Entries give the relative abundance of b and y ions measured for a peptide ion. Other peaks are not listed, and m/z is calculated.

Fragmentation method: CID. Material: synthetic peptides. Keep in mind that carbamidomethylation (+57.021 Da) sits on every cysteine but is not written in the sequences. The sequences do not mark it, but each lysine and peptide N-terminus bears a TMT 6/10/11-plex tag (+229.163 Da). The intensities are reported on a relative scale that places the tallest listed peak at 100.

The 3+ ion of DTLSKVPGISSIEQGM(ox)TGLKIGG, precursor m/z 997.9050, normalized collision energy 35
345.197   22.7 b1+
446.245   13.6 b2+
502.313   40.9 b5++
551.847   63.6 b6++
559.329   9.1 b3+
600.374   9.1 b7++
603.403   36.4 y4+
628.884   27.3 b8++
646.361   9.1 b4+
685.426   77.3 b9++
716.487   22.7 y5+
728.942   22.7 b10++
768.419   4.5 y13++
772.458   59.1 b11++
773.508   59.1 y6+
811.935   9.1 y14++
829.000   31.8 b12++
868.477   4.5 y15++
874.556   45.5 y7+
893.522   77.3 b13++
896.987   18.2 y16++
945.514   54.5 y17++
957.551   81.8 b14++
986.062   9.1 b15++
1003.619   22.7 b5+
1021.591   9.1 y8+
1059.579   31.8 b16++
1078.613   50.0 y9+
1102.687   100.0 b6+
1110.103   22.7 b17++
1138.614   13.6 b18++
1173.677   4.5 y19++
1195.156   13.6 b19++
1206.671   27.3 y10+
1217.193   9.1 y20++
1256.761   4.5 b8+
1273.735   13.6 y21++
1324.259   18.2 y22++
1335.714   31.8 y11+
1369.846   13.6 b9+
1448.798   4.5 y12+
1456.878   4.5 b10+
1535.830   4.5 y13+
1622.862   13.6 y14+
1656.994   9.1 b12+
1786.036   4.5 b13+
1890.020   13.6 y17+

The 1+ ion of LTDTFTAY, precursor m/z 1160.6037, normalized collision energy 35
343.254   5.0 b1+
444.302   7.0 b2+
559.329   86.0 b3+
660.377   34.0 b4+
807.445   61.0 b5+
908.493   76.0 b6+
979.530   100.0 b7+

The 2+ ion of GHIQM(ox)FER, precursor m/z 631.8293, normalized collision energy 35
287.192   36.6 b1+
304.162   7.0 y2+
333.200   12.7 b4++
363.666   1.4 y5++
406.718   19.7 b5++
420.208   7.0 y6++
424.251   52.1 b2+
451.230   18.3 y3+
480.252   18.3 b6++
488.737   9.9 y7++
537.335   76.1 b3+
544.773   45.1 b7++
598.265   100.0 y4+
665.393   57.8 b4+
726.324   25.3 y5+
812.429   21.1 b5+
839.408   31.0 y6+
959.497   15.5 b6+
976.467   21.1 y7+
1088.540   94.4 b7+

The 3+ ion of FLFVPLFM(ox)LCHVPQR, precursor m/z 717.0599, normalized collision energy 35
318.682   4.8 y5++
377.239   19.0 b1+
398.698   9.5 y6++
400.230   100.0 y3+
455.240   4.8 y7++
490.323   28.6 b2+
499.299   33.3 y4+
528.758   9.5 y8++
602.292   33.3 y9++
636.358   47.6 y5+
637.391   66.7 b3+
658.834   14.3 y10++
707.360   19.0 y11++
736.460   100.0 b4+
796.388   57.1 y6+
825.941   71.4 b11++
830.429   19.0 y13++
833.512   9.5 b5+
875.475   90.5 b12++
886.971   23.8 y14++
909.472   23.8 y7+
946.596   38.1 b6+
988.030   19.0 b14++
1056.508   14.3 y8+
1093.665   9.5 b7+
1203.576   9.5 y9+

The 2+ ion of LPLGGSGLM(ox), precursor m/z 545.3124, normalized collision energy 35
166.053   20.0 y1+
279.137   9.0 y2+
336.159   12.0 y3+
343.254   48.0 b1+
423.191   11.0 y4+
440.307   3.0 b2+
480.212   27.0 y5+
553.391   25.0 b3+
610.413   9.0 b4+
650.318   1.0 y7+
667.434   9.0 b5+
747.371   24.0 y8+
754.466   23.0 b6+
811.488   23.0 b7+
924.572   100.0 b8+

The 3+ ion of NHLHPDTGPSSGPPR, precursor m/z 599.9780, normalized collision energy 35
175.119   1.5 y1+
185.116   1.5 y3++
272.172   2.9 y2+
297.682   2.9 b3++
344.213   13.2 b1+
349.185   2.9 y7++
366.211   47.1 b4++
369.224   5.9 y3+
414.738   2.9 b5++
426.246   100.0 y4+
428.220   2.9 y9++
472.251   27.9 b6++
481.272   50.0 b2+
485.733   1.5 y10++
513.278   16.2 y5+
522.775   13.2 b7++
534.259   89.7 y11++
551.286   16.2 b8++
602.789   4.4 y12++
643.328   2.9 b10++
659.331   2.9 y13++
686.844   5.9 b11++
697.363   27.9 y7+
715.355   7.4 b12++
727.860   16.2 y14++
731.415   82.4 b4+
754.384   27.9 y8+
763.881   2.9 b13++
812.407   8.8 b14++
855.432   35.3 y9+
970.459   11.8 y10+
1067.512   63.2 y11+

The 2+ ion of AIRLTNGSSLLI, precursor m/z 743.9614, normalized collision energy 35
245.186   1.0 y2+
301.207   2.0 b1+
414.291   1.0 b2+
521.814   2.0 b8++
565.330   30.0 b9++
570.393   2.0 b3+
621.872   86.0 b10++
678.414   100.0 b11++
683.477   2.0 b4+
784.524   1.0 b5+
898.567   2.0 b6+
1042.621   2.0 b8+
1073.631   1.0 y10+
1129.653   5.0 b9+
1186.715   1.0 y11+
1242.737   9.0 b10+
1355.821   2.0 b11+

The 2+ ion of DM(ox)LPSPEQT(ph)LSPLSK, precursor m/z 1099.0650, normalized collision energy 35
345.197   49.4 b1+
376.276   65.6 y1+
463.308   23.6 y2+
492.233   19.4 b2+
527.791   6.5 y7++
576.392   14.0 y3+
591.820   9.7 y8++
605.317   63.4 b3+
656.342   30.1 y9++
673.445   100.0 y4+
702.369   12.9 b4+
704.868   4.3 y10++
748.384   15.1 y11++
760.477   76.3 y5+
789.401   40.8 b5+
796.910   14.0 y12++
853.452   36.6 y13++
873.561   84.9 y6+
886.454   21.5 b6+
926.970   16.1 y14++
1015.497   43.0 b7+
1054.575   76.3 y7+
1143.555   29.0 b8+
1182.633   8.6 y8+
1311.676   31.2 y9+
1324.569   3.2 b9+
1408.729   25.8 y10+
1437.653   3.2 b10+
1495.761   24.7 y11+
1524.685   4.3 b11+
1592.813   22.6 y12+
1621.738   3.2 b12+
1705.897   11.8 y13+
1734.822   8.6 b13+
1821.854   15.1 b14+
1852.933   7.5 y14+

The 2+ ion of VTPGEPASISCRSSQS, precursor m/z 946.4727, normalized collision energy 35
329.239   23.0 b1+
430.286   39.0 b2+
564.274   2.0 y5+
584.361   7.0 b4+
590.275   2.0 y11++
713.403   58.0 b5+
724.304   4.0 y6+
731.833   4.0 y14++
742.890   10.0 b12++
782.357   6.0 y15++
786.406   5.0 b13++
810.456   3.0 b6+
811.336   16.0 y7+
829.922   8.0 b14++
881.493   12.0 b7+
893.951   39.0 b15++
924.420   40.0 y8+
968.525   5.0 b8+
1011.452   10.0 y9+
1081.609   9.0 b9+
1082.490   7.0 y10+
1168.641   4.0 b10+
1179.542   100.0 y11+
1308.585   4.0 y12+
1328.672   1.0 b11+
1365.606   9.0 y13+
1462.659   79.0 y14+
1563.707   32.0 y15+

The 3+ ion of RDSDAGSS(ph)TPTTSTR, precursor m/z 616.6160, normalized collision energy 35
175.119   7.0 y1+
193.639   2.0 b1++
232.627   1.0 y4++
251.153   20.0 b2++
276.167   2.0 y2+
283.151   3.0 y5++
294.669   4.0 b3++
331.677   10.0 y6++
352.182   100.0 b4++
363.199   5.0 y3+
382.201   3.0 y7++
386.271   8.0 b1+
387.701   16.0 b5++
416.212   13.0 b6++
459.728   19.0 b7++
464.246   10.0 y4+
465.700   6.0 y8++
501.298   34.0 b2+
509.216   14.0 y9++
537.727   17.0 y10++
543.227   16.0 b8++
565.294   20.0 y5+
573.245   16.0 y11++
588.330   32.0 b3+
593.751   55.0 b9++
630.759   3.0 y12++
642.277   4.0 b10++
662.347   45.0 y6+
674.275   7.0 y13++
703.357   7.0 b4+
731.788   6.0 y14++
743.325   8.0 b12++
763.394   34.0 y7+
774.394   4.0 b5+
786.841   9.0 b13++
831.416   9.0 b6+
837.365   20.0 b14++
918.448   6.0 b7+
930.393   5.0 y8+
1017.425   3.0 y9+
1074.446   7.0 y10+
1085.446   1.0 b8+
1145.483   11.0 y11+
1347.542   2.0 y13+

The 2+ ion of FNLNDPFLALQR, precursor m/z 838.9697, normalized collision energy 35
303.178   1.0 y2+
377.239   8.0 b1+
416.262   2.0 y3+
487.299   4.0 y4+
491.282   8.0 b2+
600.383   3.0 y5+
604.366   11.0 b3+
718.409   9.0 b4+
833.435   68.0 b5+
844.504   100.0 y7+
959.531   2.0 y8+
1073.574   4.0 y9+
1077.557   4.0 b7+
1186.658   4.0 y10+
1190.641   4.0 b8+
1261.678   6.0 b9+
1300.701   6.0 y11+
1374.762   3.0 b10+
1502.820   3.0 b11+